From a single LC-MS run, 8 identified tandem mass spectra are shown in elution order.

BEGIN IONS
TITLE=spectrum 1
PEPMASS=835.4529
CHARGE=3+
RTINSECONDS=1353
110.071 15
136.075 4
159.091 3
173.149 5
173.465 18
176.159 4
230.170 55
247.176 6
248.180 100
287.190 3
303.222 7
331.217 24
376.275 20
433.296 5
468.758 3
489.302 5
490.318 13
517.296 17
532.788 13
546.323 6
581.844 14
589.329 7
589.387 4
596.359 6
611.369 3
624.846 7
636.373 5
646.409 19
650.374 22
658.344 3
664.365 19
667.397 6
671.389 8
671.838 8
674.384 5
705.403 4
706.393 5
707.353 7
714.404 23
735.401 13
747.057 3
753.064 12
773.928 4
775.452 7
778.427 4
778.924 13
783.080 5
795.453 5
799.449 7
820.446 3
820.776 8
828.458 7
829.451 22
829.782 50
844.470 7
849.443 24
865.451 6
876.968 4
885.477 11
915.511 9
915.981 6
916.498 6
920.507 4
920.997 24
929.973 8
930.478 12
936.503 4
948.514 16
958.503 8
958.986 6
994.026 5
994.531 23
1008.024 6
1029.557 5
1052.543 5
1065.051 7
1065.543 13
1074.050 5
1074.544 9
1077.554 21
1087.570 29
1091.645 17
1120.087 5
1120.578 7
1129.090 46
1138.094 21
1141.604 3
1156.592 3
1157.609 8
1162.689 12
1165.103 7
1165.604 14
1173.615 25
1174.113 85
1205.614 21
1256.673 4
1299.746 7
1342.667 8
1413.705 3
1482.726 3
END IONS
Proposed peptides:
* [TMT6plex]-NVIDQHQLAVQAYQAYGK[TMT6plex]	90%
PTMs: a TMT 6/10/11-plex tag on the N-terminus and a TMT 6/10/11-plex tag on K18
Error: -8.8 ppm
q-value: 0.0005
Order taken from the database: N1-D4
Fragment assignments: y1 (376.275), y2 (433.296), y3 (596.359), y4 (667.397), y5 (795.453), y7 (1029.557), y8 (1157.609), y9 (1256.673), y10²⁺ (664.365), b4 (671.389), b5 (799.449), b6 (936.503), b6²⁺ (468.758), b7²⁺ (532.788), b8²⁺ (589.329), b9²⁺ (624.846), b10²⁺ (674.384), b12²⁺ (773.928), b17²⁺ (1065.051), y4-NH3 (650.374), y5-NH3 (778.427), precursor-H2O³⁺ (829.451), precursor-NH3³⁺ (829.782), immonium H (110.071), immonium Y (136.075), tag ion (230.170)

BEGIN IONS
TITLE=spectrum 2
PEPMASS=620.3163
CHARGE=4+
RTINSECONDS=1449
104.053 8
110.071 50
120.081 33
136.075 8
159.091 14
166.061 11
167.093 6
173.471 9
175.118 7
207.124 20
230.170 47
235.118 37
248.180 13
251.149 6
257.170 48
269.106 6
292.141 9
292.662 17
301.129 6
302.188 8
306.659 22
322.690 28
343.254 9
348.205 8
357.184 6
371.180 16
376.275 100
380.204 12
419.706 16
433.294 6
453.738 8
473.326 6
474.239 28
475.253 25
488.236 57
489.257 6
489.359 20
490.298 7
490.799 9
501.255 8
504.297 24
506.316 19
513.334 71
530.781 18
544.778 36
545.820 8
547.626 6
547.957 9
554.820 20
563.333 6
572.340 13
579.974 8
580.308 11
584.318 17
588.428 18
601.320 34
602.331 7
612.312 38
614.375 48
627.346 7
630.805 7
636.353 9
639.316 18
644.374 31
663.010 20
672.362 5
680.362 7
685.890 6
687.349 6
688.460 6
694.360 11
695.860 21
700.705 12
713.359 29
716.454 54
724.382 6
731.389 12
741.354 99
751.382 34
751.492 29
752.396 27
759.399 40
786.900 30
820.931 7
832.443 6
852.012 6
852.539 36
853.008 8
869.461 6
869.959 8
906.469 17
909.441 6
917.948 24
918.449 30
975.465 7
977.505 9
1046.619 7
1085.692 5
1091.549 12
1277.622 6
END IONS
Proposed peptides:
* [TMT6plex]-GMGHEPHLLWNAFDMHK[TMT6plex]	99%
PTMs: a TMT 6/10/11-plex tag on the N-terminus and a TMT 6/10/11-plex tag on K17
Error: -5.7 ppm
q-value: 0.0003
Order taken from the database: G1-G3
Fragment assignments: y1 (376.275), y2 (513.334), y2²⁺ (257.170), y3 (644.374), y3²⁺ (322.690), y4 (759.399), y4²⁺ (380.204), y5 (906.469), y5²⁺ (453.738), y6 (977.505), y6²⁺ (489.257), y7 (1091.549), y8 (1277.622), y8²⁺ (639.316), y9²⁺ (695.860), y10²⁺ (752.396), y11²⁺ (820.931), y11³⁺ (547.626), y12²⁺ (869.461), y12³⁺ (579.974), b3 (475.253), b4 (612.312), b4²⁺ (306.659), b5 (741.354), b5²⁺ (371.180), b6²⁺ (419.706), b7 (975.465), b7²⁺ (488.236), b8²⁺ (544.778), b9²⁺ (601.320), b10²⁺ (694.360), b11²⁺ (751.382), b11³⁺ (501.255), b12²⁺ (786.900), b14²⁺ (917.948), y3-NH3 (627.346), y8-NH3²⁺ (630.805), y9-NH3²⁺ (687.349), b14-NH3²⁺ (909.441), a4 (584.318), a5 (713.359), int(PH-CO) (207.124), int(PH) (235.118), int(HL) (251.149), int(MH) (269.106), int(WN) (301.129), int(PHL) (348.205), immonium M (104.053), immonium H (110.071), immonium F (120.081), immonium W (159.091), tag ion (230.170), y11³⁺+i (547.957), y12³⁺+i (580.308), y12²⁺+i (869.959), b14²⁺+i (918.449)

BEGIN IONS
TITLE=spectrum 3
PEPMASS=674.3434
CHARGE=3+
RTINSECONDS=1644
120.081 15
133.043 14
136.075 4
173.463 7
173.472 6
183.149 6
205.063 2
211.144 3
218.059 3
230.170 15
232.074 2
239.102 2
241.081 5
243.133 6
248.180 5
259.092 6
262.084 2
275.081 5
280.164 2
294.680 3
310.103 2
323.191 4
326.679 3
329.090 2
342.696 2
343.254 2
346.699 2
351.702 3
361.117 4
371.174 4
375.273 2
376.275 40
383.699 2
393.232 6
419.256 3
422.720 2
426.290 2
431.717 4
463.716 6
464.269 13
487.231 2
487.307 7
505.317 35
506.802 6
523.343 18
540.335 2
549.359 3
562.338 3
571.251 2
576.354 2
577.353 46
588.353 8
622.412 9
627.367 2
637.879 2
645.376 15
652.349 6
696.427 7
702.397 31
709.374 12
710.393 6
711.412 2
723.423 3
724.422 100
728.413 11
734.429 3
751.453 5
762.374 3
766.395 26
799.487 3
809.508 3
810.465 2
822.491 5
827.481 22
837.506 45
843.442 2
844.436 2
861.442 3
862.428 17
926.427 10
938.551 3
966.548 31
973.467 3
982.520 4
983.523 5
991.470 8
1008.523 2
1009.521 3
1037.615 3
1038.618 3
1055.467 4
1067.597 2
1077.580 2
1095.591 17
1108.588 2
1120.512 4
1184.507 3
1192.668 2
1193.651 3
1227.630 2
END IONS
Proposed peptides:
* [TMT6plex]-YALFIEEC[Carbamidomethyl]GGM[Oxidation]EK[TMT6plex]	99%
PTMs: a TMT 6/10/11-plex tag on the N-terminus, carbamidomethylation on C8, oxidation on M11 and a TMT 6/10/11-plex tag on K13
Error: +1.6 ppm
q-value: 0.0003
Order taken from the database: none
Fragment assignments: y1 (376.275), y2 (505.317), y3 (652.349), y3²⁺ (326.679), y4 (709.374), y5 (766.395), y5²⁺ (383.699), y6 (926.427), y6²⁺ (463.716), y7 (1055.467), y8 (1184.507), b1 (393.232), b2 (464.269), b3 (577.353), b4 (724.422), b5 (837.506), b6 (966.548), b7 (1095.591), y2-H2O (487.307), y3-CH4SO (588.353), y3-CH4SO²⁺ (294.680), y4-CH4SO (645.376), y5-CH4SO (702.397), y5-CH4SO²⁺ (351.702), y6-CH4SO (862.428), y6-CH4SO²⁺ (431.717), y7-CH4SO (991.470), y8-CH4SO (1120.512), b7-H2O (1077.580), a3 (549.359), a4 (696.427), a5 (809.508), a6 (938.551), a7 (1067.597), int(GM[Oxidation]) (205.063), int(C[Carbamidomethyl]G) (218.059), int(EE-H2O) (241.081), int(IE) (243.133), int(EE) (259.092), int(GGM[Oxidation]) (262.084), int(C[Carbamidomethyl]GG) (275.081), immonium F (120.081), immonium C(cam) (133.043), immonium Y (136.075), tag ion (230.170)

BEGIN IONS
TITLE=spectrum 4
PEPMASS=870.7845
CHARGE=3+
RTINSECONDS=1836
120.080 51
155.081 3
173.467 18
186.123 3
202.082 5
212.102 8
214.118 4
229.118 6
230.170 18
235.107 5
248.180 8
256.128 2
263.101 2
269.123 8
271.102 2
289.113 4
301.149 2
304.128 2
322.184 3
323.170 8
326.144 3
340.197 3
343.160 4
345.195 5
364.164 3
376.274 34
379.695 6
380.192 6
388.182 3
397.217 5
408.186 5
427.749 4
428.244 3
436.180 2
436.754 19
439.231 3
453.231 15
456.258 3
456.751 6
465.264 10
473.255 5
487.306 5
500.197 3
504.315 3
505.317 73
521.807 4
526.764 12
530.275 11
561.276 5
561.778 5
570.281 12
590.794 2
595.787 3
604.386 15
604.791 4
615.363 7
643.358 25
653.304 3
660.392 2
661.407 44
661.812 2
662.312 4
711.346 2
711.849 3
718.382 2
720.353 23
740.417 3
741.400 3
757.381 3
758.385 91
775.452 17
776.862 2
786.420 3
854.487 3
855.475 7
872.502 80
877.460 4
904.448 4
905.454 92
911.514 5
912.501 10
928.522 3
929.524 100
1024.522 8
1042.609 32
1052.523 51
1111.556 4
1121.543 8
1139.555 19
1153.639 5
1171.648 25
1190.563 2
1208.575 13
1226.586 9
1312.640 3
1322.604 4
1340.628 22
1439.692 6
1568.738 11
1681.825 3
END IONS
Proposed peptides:
* [TMT6plex]-DQGIDFFSSNVELGPNGVEK[TMT6plex]	99%
PTMs: a TMT 6/10/11-plex tag on the N-terminus and a TMT 6/10/11-plex tag on K20
Error: -2.4 ppm
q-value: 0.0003
Order taken from the database: none
Fragment assignments: y1 (376.274), y2 (505.317), y3 (604.386), y4 (661.407), y5 (775.452), y6 (872.502), y6²⁺ (436.754), y7 (929.524), y7²⁺ (465.264), y8 (1042.609), y8²⁺ (521.807), y9 (1171.648), b1 (345.195), b2 (473.255), b3 (530.275), b4 (643.358), b5 (758.385), b6 (905.454), b7 (1052.523), b8 (1139.555), b9 (1226.586), b10 (1340.628), b11 (1439.692), b12 (1568.738), b13 (1681.825), y2-H2O (487.306), y6-H2O (854.487), y6-NH3 (855.475), y6-H2O²⁺ (427.749), y6-NH3²⁺ (428.244), y7-H2O (911.514), y7-NH3 (912.501), y7-H2O²⁺ (456.258), y7-NH3²⁺ (456.751), y9-H2O (1153.639), b8-H2O (1121.543), b9-H2O (1208.575), a4 (615.363), a6 (877.460), a7 (1024.522), a8 (1111.556), a10 (1312.640), int(GP) (155.081), int(NV-CO) (186.123), int(SN) (202.082), int(PN) (212.102), int(NV) (214.118), int(ID) (229.118), int(FS) (235.107), int(DF) (263.101), int(GPN) (269.123), int(SSN-H2O) (271.102), int(SSN) (289.113), int(SNV) (301.149), int(GPNG) (326.144), int(NVE) (343.160), int(SSNV) (388.182), int(FSSN) (436.180), immonium F (120.080), tag ion (230.170)

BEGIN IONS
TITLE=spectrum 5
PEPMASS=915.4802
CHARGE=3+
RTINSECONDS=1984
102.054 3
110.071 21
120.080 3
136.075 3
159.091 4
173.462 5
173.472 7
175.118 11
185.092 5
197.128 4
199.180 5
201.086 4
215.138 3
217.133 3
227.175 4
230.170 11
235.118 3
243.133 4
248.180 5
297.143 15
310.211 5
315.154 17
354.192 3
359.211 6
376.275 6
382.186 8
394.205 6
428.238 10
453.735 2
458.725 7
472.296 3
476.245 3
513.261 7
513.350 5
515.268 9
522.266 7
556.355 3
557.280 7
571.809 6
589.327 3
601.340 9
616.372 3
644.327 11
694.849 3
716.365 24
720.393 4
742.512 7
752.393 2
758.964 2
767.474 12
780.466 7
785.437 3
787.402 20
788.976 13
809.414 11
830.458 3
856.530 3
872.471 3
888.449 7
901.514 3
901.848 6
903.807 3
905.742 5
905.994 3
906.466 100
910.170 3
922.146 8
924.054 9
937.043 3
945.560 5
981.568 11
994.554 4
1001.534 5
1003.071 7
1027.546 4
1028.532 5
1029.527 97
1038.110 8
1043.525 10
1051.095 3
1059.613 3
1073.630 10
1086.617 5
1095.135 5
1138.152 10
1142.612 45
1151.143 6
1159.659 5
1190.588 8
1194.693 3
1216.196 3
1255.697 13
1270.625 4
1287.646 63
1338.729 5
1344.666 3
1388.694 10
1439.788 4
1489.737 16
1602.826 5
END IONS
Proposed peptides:
* [TMT6plex]-ELEDAEIIITTPFHPGYLTAER	99%
PTMs: a TMT 6/10/11-plex tag on the N-terminus
Error: -3.1 ppm
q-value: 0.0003
Order taken from the database: E6-I7, T19-E21
Fragment assignments: y1 (175.118), y4 (476.245), y5 (589.327), y6 (752.393), y7 (809.414), y8 (906.466), y8²⁺ (453.735), y9 (1043.525), y9²⁺ (522.266), y10 (1190.588), y11 (1287.646), y11²⁺ (644.327), y12 (1388.694), y12²⁺ (694.849), y13 (1489.737), y14 (1602.826), b1 (359.211), b2 (472.296), b3 (601.340), b4 (716.365), b5 (787.402), b7 (1029.527), b8 (1142.612), b9 (1255.697), y8-H2O (888.449), y9-H2O²⁺ (513.261), y11-NH3 (1270.625), y16-H2O²⁺ (905.994), b10-H2O (1338.729), b11-H2O (1439.788), a7 (1001.534), int(IT-H2O) (197.128), int(II-CO) (199.180), int(AE) (201.086), int(IT) (215.138), int(II) (227.175), int(HP) (235.118), int(LE) (243.133), int(PFH) (382.186), immonium E (102.054), immonium H (110.071), immonium F (120.080), immonium Y (136.075), tag ion (230.170)

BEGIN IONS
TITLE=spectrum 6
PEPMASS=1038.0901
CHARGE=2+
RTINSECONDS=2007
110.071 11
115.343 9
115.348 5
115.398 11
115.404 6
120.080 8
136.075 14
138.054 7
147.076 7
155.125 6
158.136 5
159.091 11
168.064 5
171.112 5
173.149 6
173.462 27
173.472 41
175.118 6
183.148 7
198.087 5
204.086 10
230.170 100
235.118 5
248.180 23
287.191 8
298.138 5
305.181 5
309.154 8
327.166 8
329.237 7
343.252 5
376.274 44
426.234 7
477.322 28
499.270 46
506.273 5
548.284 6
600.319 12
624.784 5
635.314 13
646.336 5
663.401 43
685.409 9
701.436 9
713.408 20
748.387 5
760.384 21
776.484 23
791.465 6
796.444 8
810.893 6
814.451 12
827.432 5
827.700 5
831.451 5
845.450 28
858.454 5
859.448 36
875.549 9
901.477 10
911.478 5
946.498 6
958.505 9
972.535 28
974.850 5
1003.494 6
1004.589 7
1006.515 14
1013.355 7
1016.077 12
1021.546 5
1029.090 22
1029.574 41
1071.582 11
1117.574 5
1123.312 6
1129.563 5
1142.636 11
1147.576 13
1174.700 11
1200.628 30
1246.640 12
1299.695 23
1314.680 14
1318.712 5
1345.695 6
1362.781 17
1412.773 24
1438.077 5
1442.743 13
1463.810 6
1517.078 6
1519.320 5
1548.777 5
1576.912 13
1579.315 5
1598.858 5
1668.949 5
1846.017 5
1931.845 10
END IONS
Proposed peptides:
* [TMT6plex]-GPDTITSGLEVIWTK[TMT6plex]	99%
PTMs: a TMT 6/10/11-plex tag on the N-terminus and a TMT 6/10/11-plex tag on K15
Error: -2.9 ppm
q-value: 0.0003
Order taken from the database: P2-D3
Fragment assignments: y1 (376.274), y2 (477.322), y3 (663.401), y4 (776.484), y5 (875.549), y6 (1004.589), y8 (1174.700), y10 (1362.781), y12 (1576.912), b1 (287.191), b3 (499.270), b4 (600.319), b5 (713.408), b6 (814.451), b7 (901.477), b8 (958.505), b9 (1071.582), b10 (1200.628), b11 (1299.695), b12 (1412.773), b13 (1598.858), b6-H2O (796.444), a5 (685.409), precursor-H2O²⁺ (1029.090), precursor-NH3²⁺ (1029.574), immonium W (159.091), tag ion (230.170)

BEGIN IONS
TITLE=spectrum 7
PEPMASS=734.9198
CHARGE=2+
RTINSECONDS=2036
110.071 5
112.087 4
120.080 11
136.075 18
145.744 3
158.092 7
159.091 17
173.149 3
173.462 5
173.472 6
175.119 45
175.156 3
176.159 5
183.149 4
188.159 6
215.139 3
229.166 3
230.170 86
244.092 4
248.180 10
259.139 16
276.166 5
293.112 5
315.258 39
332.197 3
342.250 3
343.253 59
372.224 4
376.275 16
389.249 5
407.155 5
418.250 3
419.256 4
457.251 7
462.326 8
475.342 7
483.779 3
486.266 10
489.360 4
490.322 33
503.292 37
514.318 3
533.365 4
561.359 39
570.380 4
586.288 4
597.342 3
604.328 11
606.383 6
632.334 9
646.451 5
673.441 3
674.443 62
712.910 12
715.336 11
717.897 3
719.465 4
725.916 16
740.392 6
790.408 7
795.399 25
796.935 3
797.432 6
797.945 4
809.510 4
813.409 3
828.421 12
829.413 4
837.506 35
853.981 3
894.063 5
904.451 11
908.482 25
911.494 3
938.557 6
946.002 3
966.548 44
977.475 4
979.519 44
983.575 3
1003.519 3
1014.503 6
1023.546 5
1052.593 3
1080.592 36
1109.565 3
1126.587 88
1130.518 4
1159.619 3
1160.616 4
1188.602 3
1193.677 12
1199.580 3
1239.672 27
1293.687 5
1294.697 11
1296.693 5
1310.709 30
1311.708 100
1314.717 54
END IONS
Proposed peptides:
* [TMT6plex]-LFALYENLTR	99%
PTMs: a TMT 6/10/11-plex tag on the N-terminus
Error: -2.6 ppm
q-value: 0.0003
Order taken from the database: none
Fragment assignments: y1 (175.119), y2 (276.166), y3 (389.249), y4 (503.292), y5 (632.334), y6 (795.399), y7 (908.482), y8 (979.519), y9 (1126.587), b1 (343.253), b2 (490.322), b3 (561.359), b4 (674.443), b5 (837.506), b6 (966.548), b7 (1080.592), b8 (1193.677), y1-NH3 (158.092), y2-NH3 (259.139), y3-NH3 (372.224), y4-NH3 (486.266), y9-NH3 (1109.565), a1 (315.258), a2 (462.326), a3 (533.365), a4 (646.451), a5 (809.510), a6 (938.557), a7 (1052.593), precursor-H2O²⁺ (725.916), int(LT) (215.139), int(EN) (244.092), int(YE) (293.112), int(FAL) (332.197), int(YEN) (407.155), immonium R-NH3 (112.087), immonium F (120.080), immonium Y (136.075), tag ion (230.170)
Looks chimeric with: [TMT6plex]-TSWWNVNAWIEEGPQR, 3+, precursor 734.70. Ions: b2 (418.250), y4 (457.251), b3 (604.328), y6 (715.336), b4 (790.408), y7 (828.421), b5 (904.451), b6 (1003.519), y8 (1014.503), b8 (1188.602), y10 (1199.580)

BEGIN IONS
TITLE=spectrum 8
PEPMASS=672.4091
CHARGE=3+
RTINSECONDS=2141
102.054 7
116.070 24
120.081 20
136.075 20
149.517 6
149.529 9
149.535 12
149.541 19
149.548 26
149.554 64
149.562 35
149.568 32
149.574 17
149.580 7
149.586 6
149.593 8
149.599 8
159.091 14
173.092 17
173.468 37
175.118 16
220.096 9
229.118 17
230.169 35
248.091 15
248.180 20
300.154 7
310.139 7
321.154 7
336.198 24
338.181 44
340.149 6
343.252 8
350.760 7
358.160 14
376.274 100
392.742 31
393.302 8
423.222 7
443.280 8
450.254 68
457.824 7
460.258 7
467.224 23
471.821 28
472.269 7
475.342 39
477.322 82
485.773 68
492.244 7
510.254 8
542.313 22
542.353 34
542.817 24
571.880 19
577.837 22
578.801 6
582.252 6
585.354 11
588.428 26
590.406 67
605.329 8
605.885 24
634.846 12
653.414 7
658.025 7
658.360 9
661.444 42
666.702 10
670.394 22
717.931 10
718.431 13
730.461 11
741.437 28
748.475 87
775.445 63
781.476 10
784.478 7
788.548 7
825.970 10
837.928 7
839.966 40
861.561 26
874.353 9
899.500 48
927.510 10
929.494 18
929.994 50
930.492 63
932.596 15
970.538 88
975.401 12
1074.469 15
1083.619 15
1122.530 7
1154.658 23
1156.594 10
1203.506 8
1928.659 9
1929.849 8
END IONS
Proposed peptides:
* [TMT6plex]-AAAVELDALAISALTK[TMT6plex]	99%
PTMs: a TMT 6/10/11-plex tag on the N-terminus and a TMT 6/10/11-plex tag on K16
Error: -1.2 ppm
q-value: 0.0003
Order taken from the database: A1-A3, E5-L6
Fragment assignments: y1 (376.274), y2 (477.322), y3 (590.406), y4 (661.444), y5 (748.475), y6 (861.561), y7 (932.596), b3 (443.280), b4 (542.353), b6 (784.478), b7 (899.500), b8 (970.538), b9 (1083.619), b10 (1154.658), y5-H2O (730.461), int(AVE) (300.154), int(ELD-H2O) (340.149), int(ELD) (358.160), immonium E (102.054), tag ion (230.169)
Looks chimeric with: [TMT6plex]-LK[TMT6plex]LEVTYEDEYR, 3+, precursor 672.71. Ions: y1 (175.118), y2 (338.181), y3 (467.224), y4 (582.252), y6 (874.353), y7 (975.401), y8 (1074.469), y9 (1203.506)

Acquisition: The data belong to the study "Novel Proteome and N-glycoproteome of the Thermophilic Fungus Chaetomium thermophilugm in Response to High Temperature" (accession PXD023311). Sample from Thermochaetoides thermophila. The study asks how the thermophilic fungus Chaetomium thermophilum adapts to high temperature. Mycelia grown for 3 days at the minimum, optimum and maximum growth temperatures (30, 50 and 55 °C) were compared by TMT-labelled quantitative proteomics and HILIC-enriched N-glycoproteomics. Experimental condition: strain: CGMCC 3.17990; material: mycelium; medium: CCM medium; time: 3 days growth; temperature: 30, 50 and 55 °C mixed in one TMT set; fraction: 13. Digested with trypsin. MS/MS on Q Exactive Plus, fragmentation by HCD.